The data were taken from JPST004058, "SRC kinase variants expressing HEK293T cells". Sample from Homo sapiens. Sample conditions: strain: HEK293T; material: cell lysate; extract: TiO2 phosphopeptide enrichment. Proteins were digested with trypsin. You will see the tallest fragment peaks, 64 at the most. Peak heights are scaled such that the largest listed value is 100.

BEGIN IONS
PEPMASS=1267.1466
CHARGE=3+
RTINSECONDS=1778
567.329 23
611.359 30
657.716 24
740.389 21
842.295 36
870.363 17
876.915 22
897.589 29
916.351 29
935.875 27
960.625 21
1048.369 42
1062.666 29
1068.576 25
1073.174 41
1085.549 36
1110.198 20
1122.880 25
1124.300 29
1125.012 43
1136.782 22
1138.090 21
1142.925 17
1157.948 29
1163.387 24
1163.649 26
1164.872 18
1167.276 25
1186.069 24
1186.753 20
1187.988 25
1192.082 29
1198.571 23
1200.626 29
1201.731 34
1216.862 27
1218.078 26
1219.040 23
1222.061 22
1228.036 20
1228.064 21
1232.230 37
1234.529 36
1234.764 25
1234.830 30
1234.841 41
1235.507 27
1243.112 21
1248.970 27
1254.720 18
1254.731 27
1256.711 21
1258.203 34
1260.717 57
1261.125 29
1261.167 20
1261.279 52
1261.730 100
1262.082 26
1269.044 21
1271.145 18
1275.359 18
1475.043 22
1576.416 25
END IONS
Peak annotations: 611.359 b5, 1261.125 precursor-18^3+, 1198.571 b10, 740.389 b6, 1164.872 y18^2+
Likeliest peptide: LLQQQEEEEAC[+57.0215]LEEEEEEEDS[+79.9663]DEEDQRS[+79.9663]GK, 0.60
Observed mass: 3798.418 Da